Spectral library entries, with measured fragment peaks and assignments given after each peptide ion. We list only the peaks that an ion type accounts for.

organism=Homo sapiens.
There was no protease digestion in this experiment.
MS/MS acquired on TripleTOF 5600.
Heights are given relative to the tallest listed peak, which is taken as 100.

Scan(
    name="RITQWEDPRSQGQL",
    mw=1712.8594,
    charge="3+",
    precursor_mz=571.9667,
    masses=np.array([132.097, 270.188, 300.154, 316.127, 341.192, 353.230, 371.240, 431.155, 469.254, 471.305, 499.301, 526.277, 626.344, 654.339, 657.388, 668.355, 672.353, 685.381, 768.413, 785.442, 814.432, 883.439, 900.469, 912.440, 929.463, 1182.606, 1397.708, 1437.760, 1454.733, 1554.799, 1565.775, 1582.793, 1713.874]),
    heights=np.array([11, 3, 5, 2, 4, 3, 8, 3, 8, 6, 39, 14, 15, 30, 12, 6, 2, 31, 33, 26, 16, 6, 5, 6, 82, 4, 19, 2, 26, 12, 6, 100, 17]),
    label=["y1", "b2", "y3-NH3", "WE internal", "PRS internal", "b3-H2O", "b3", "WED internal", "PRSQ internal", "a4", "b4", "PRSQG internal", "b10-H2O 2+", "PRSQGQ internal", "a5", "b5-NH3", "y11 2+", "b5", "y7-NH3", "y7", "b6", "y8-NH3", "y8", "b7-NH3", "b7", "b9", "b11", "b12-NH3", "b12", "a13", "b13-NH3", "b13", "prec"]
)
Estimated probability: 99%

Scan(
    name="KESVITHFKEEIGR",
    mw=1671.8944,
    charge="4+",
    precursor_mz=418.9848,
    masses=np.array([102.056, 110.072, 120.081, 215.114, 232.141, 241.118, 258.146, 328.151, 345.225, 386.184, 427.214, 444.246, 474.270, 585.304, 603.307, 615.339, 731.406, 878.474, 1015.519, 1116.566, 1211.679, 1229.641, 1415.787, 1526.798, 1672.901]),
    heights=np.array([3, 6, 3, 1, 6, 2, 2, 2, 7, 2, 2, 3, 4, 1, 5, 4, 7, 10, 13, 11, 2, 4, 2, 6, 100]),
    label=["imm E", "imm H", "imm F", "y2-NH3", "y2", "b2-NH3", "b2", "b3-NH3", "y3", "THF internal", "b4-NH3", "b4", "y4", "y5-H2O", "y5", "y10 2+", "y6", "y7", "y8", "y9", "y10-H2O", "y10", "y12", "y13-H2O", "prec"]
)
Estimated probability: 99%

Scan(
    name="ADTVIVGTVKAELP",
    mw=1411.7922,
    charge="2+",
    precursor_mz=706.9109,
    masses=np.array([116.068, 270.107, 288.119, 369.179, 387.184, 429.236, 442.267, 482.260, 500.271, 557.331, 599.333, 814.464, 1055.623, 1166.632, 1184.654, 1297.733]),
    heights=np.array([59, 100, 56, 84, 38, 26, 40, 21, 70, 22, 30, 31, 41, 21, 71, 66]),
    label=["y1", "b3-H2O", "b3", "b4-H2O", "b4", "y4", "KAEL internal", "b5-H2O", "b5", "y5", "b6", "y8", "b11", "b12-H2O", "b12", "b13"]
)
Estimated probability: 99%